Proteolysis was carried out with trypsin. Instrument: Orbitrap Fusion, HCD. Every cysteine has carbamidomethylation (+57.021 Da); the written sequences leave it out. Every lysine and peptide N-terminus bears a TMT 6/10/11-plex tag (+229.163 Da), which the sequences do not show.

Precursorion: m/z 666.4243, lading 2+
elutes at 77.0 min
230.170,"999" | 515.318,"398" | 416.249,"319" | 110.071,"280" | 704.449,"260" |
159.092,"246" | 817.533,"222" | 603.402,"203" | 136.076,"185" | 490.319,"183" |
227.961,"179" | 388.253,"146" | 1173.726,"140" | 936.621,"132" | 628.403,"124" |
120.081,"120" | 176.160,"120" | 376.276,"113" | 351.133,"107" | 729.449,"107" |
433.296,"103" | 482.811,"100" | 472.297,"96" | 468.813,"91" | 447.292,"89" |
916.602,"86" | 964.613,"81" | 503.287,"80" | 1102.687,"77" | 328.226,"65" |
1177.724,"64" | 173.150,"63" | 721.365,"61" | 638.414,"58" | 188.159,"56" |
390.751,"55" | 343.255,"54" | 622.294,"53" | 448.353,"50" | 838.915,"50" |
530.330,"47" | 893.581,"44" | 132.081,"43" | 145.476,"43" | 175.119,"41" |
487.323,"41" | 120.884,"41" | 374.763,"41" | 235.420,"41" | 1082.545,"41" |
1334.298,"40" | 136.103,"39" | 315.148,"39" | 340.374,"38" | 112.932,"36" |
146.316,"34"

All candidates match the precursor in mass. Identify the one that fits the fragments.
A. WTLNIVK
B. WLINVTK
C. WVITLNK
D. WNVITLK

C: WVITLNK.

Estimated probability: 99%
Assignments:
ion	m/z
W immonium	159.09
intact tag	230.17
y1	376.28
a1	388.25
b1	416.25
a2	487.32
y2	490.32
b2	515.32
y3	603.40
b3	628.40
y4	704.45
b4	729.45
y5	817.53
y6	916.60